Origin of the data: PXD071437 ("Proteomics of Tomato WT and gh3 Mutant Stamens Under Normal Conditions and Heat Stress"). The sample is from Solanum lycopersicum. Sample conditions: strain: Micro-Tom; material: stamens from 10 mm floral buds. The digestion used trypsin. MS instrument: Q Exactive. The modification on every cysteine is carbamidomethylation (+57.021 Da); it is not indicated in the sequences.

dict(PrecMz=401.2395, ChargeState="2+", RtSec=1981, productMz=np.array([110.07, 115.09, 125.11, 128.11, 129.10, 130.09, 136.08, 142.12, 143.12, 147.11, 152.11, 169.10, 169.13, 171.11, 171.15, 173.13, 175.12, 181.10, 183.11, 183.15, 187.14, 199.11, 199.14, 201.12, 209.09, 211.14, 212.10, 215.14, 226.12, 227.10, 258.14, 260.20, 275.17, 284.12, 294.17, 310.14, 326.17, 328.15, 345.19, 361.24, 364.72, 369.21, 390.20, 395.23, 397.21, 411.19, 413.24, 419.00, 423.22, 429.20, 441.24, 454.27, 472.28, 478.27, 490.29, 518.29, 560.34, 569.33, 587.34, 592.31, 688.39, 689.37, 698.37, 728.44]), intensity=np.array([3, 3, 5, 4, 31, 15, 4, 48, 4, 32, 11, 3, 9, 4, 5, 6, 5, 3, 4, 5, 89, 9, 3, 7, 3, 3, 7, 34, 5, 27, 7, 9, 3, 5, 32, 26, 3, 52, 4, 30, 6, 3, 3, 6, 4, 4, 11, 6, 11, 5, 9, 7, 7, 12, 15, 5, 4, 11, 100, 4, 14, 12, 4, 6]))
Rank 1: ITPETIK
Certainty: firm
PTMs: none
Molecular formula: C36H64N8O12
Calculated monoisotopic mass: 800.4644 Da
Mass error: +0.1 ppm
Explained intensity: 69%
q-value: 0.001
From protein: Uncharacterized protein (LOC101250018, A0A3Q7HGQ3)
Species: Solanum lycopersicum
Observed mass: 800.464 Da
Residues whose order the peaks leave open: none
What each peak is: 587.34: y5, 187.14: a2, 328.15: TPE internal, 215.14: b2, 294.17: y5²⁺, 147.11: y1, 129.10: y1-H2O, 361.24: y3, 227.10: PE internal, 310.14: TPE-H2O internal, 130.09: y1-NH3, 490.29: y4, 688.39: y6, 423.22: b4-H2O, 413.24: a4, 569.33: y5-H2O, 260.20: y2, 199.11: TP internal, 441.24: b4, 472.28: y4-H2O, 429.20: TPET internal, 171.11: TP-CO internal, 209.09: PE-H2O internal, 181.10: TP-H2O internal